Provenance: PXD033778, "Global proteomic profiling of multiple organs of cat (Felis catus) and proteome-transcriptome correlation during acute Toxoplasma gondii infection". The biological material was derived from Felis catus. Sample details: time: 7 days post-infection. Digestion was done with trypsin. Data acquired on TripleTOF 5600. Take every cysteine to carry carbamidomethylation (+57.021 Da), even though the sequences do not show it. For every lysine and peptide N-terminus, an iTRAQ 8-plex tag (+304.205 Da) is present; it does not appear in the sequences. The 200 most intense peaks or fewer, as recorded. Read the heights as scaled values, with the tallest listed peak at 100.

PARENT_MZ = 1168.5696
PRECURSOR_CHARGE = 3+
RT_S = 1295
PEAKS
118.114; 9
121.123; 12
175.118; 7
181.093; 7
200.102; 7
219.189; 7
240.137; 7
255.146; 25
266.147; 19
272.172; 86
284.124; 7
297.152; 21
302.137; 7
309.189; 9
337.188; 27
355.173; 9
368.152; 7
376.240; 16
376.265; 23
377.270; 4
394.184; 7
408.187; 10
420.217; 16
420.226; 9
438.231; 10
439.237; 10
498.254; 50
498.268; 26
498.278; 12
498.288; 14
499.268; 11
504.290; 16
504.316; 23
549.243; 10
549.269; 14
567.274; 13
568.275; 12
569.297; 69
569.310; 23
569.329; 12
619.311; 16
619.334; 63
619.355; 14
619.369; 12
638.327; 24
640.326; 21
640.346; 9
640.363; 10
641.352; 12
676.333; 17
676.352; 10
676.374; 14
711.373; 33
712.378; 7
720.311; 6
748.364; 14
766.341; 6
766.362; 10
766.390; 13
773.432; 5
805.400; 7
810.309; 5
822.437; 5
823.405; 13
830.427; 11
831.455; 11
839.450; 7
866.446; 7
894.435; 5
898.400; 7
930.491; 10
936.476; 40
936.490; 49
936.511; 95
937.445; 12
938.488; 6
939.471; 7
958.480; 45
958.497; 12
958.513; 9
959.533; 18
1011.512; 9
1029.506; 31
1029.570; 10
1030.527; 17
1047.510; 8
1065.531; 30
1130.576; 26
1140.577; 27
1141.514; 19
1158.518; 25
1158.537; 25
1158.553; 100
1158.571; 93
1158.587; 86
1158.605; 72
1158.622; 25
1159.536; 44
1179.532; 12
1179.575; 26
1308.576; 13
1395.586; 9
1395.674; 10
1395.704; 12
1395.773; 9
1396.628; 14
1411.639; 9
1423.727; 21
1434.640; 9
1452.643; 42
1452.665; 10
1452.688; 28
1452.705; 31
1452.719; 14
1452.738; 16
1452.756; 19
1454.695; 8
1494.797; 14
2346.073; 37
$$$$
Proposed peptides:
1) AQDGPGQAEPPAATEAQGAGSENEPQAAAPEPR, probability 99%
Modifications: only the fixed ones | Elemental formula: C138[13C]7H227N44[15N]O56 | Precursor error: +10.4 ppm | Explained intensity: 33% | Cleavages seen: 19 of 32 | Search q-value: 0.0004 | Source protein: Na(+)/H(+) exchange regulatory cofactor NHE-RF (SLC9A3R1, A0ABI8AF27) | Residues: 113-145 | Precursor neutral mass: 3502.687 Da | Order not fixed by the main ion series: A1-Q2, P5-G6, A8-E9, P10-A12, A13-A19, S21-E22, P30-E31
What each peak is:
- reporter, 118.114
- y(1), 175.118
- internal PAA, 240.137
- y(2)-NH3, 255.146
- y(2), 272.172
- internal ATE-H2O, 284.124
- internal ATE, 302.137
- internal PPAA, 337.188
- y(8)(2+), 420.226
- y(4), 498.268
- y(4)+i, 499.268
- b(2), 504.316
- internal PPAATE, 567.274
- y(5), 569.310
- b(3), 619.334
- y(6), 640.346
- b(4), 676.352
- y(7), 711.373
- y(7)+i, 712.378
- b(6), 830.427
- y(8), 839.450
- a(7), 930.491
- y(9), 936.490
- b(7), 958.497
- b(8)-H2O, 1011.512
- y(10)-H2O, 1047.510
- y(10), 1065.531
- a(9), 1130.576
- b(9)-H2O, 1140.577
- b(9), 1158.571
- y(11), 1179.575
- y(13), 1395.674
- b(12), 1423.727
- y(14)-H2O, 1434.640
- y(14), 1452.665
- y(24), 2346.073